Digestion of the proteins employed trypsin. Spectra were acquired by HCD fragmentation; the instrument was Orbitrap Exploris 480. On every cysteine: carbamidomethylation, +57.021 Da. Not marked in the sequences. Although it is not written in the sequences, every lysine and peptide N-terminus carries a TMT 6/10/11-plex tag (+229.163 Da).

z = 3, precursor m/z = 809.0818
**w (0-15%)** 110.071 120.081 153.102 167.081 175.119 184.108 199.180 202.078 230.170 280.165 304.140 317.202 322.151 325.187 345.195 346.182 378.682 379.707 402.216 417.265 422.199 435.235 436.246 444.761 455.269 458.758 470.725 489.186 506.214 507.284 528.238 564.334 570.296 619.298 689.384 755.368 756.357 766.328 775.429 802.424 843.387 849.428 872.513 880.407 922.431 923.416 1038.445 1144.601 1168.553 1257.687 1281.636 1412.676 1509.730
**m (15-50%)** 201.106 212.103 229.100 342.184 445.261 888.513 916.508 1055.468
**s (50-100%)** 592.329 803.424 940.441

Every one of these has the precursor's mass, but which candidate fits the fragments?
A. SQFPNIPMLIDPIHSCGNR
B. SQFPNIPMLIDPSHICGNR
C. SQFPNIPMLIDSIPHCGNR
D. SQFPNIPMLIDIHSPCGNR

SQFPNIPMLIDPSHICGNR, candidate B.

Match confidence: very high
Marked peaks:
* 110.071 = imm(H)
* 120.081 = imm(F)
* 175.119 = y1
* 184.108 = int(PN-CO)
* 201.106 = int(PM-CO)
* 212.103 = int(PN)
* 229.100 = int(PM)
* 230.170 = tag ion
* 304.140 = int(PSH-H2O)
* 317.202 = b1
* 322.151 = int(PSH)
* 325.187 = int(PNI)
* 342.184 = int(IPM)
* 346.182 = y3
* 378.682 = y6++
* 417.265 = a2
* 422.199 = y7++
* 435.235 = int(PSHI)
* 445.261 = b2
* 455.269 = int(IPML)
* 470.725 = y8++
* 489.186 = y4-NH3
* 506.214 = y4
* 528.238 = y9++
* 564.334 = a3
* 570.296 = int(PMLID)
* 592.329 = b3
* 619.298 = y5
* 689.384 = b4
* 755.368 = y13++
* 756.357 = y6
* 775.429 = a5
* 803.424 = b5
* 843.387 = y7
* 888.513 = a6
* 916.508 = b6
* 922.431 = y8-H2O
* 923.416 = y8-NH3
* 940.441 = y8
* 1038.445 = y9-NH3
* 1055.468 = y9
* 1144.601 = b8
* 1168.553 = y10
* 1257.687 = b9
* 1281.636 = y11
* 1412.676 = y12
* 1509.730 = y13